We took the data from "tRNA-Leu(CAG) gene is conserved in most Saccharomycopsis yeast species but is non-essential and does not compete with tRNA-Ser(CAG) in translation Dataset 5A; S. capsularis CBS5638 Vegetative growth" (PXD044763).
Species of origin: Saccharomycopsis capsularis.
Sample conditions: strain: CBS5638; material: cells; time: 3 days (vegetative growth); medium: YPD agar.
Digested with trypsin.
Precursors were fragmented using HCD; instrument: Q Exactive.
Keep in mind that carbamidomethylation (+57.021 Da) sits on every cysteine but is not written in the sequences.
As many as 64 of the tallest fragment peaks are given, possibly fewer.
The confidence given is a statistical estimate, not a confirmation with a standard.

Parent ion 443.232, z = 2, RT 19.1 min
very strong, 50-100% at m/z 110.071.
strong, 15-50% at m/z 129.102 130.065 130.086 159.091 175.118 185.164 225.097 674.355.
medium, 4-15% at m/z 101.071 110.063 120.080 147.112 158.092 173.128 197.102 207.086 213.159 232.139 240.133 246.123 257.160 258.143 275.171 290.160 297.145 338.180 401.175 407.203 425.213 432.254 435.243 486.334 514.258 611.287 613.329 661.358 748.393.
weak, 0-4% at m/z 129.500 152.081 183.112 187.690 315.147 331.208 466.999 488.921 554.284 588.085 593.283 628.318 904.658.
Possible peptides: {"HSLSWQK": 0.99}
Calculated monoisotopic mass: 884.4505 Da
Backbone bonds with an ion: 6 of 6
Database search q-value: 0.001
Protein match: Succinate dehydrogenase [ubiquinone] flavoprotein subunit, mitochondrial (DASC09_063460, A0AAV5QX09)
Measured neutral mass: 884.449 Da
Peak annotations: 110.071 = H immonium | 129.102 = y1-H2O | 225.097 = b2 | 159.091 = W immonium | 130.086 = y1-NH3 | 258.143 = y2-NH3 | 147.112 = y1 | 425.213 = b4 | 257.160 = y2-H2O | 407.203 = b4-H2O | 338.180 = b3 | 101.071 = Q immonium | 748.393 = y6 | 275.171 = y2 | 197.102 = a2 | 207.086 = b2-H2O | 611.287 = b5 | 297.145 = b5-H2O++ | 661.358 = y5 | 593.283 = b5-H2O